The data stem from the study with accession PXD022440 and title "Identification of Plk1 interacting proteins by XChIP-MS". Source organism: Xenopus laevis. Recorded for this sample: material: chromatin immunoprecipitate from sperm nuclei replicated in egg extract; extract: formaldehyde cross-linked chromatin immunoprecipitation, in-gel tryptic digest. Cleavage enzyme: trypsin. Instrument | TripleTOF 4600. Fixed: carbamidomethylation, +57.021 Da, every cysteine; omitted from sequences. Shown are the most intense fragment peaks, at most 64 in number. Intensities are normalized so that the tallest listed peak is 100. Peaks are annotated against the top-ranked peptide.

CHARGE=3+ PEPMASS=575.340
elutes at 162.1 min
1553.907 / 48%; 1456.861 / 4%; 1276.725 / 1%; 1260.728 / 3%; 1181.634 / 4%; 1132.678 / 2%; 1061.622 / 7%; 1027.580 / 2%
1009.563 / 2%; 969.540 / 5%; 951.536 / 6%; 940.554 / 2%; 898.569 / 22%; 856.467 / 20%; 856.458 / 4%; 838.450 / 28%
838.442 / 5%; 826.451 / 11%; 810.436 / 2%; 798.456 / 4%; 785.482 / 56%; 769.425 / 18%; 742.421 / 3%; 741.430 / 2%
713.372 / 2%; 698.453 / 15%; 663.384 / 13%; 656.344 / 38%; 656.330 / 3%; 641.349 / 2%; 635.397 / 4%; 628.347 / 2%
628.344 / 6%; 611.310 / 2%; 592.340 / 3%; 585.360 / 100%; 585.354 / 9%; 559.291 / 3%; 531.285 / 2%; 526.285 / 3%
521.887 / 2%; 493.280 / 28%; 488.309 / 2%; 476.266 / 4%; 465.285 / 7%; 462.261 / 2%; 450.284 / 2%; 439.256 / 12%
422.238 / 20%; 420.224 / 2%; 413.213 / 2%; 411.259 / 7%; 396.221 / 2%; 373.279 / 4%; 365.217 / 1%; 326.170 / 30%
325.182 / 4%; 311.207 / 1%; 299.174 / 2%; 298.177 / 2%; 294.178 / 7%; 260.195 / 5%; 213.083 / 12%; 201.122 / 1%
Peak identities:
- y2 +IK, 260.195
- y3 +I, 373.279
- y4 +D, 488.309
- y5 +P, 585.360
- y6 +I, 698.453
- y7 +S, 785.482
- y8 +L, 898.569
- y9 +Y, 1061.622
- y10 +A, 1132.678
- y11 +Q, 1260.728
- y13 +PV, 1456.861
- y14 +P, 1553.907
- b4, 365.217
- b6 +VQ, 592.340
- b7 +A, 663.384
- b8 +Y, 826.451
- a8, 798.456
- int SIP, 298.177
- int VQA, 299.174
- int IPD, 326.170
- int LSIP, 411.259
- int IPDI, 439.256
- int PPVQA, 493.280
- int PVQAY, 559.291
- int PPVQAY, 656.344
Rank 1: GLPPVQAYLSIPDIIK
Confidence: 0.99
Next best: none in contention
Modified residues: none
Matched intensity: 67%
Bond coverage: 13 of 15
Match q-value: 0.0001
Protein: Pyruvate carboxylase (pc.L, A0A974D4L2)
Protein's organism: Xenopus laevis
Neutral mass: 1722.998 Da
Order not shown by the fragments: G1-L2, I15-K16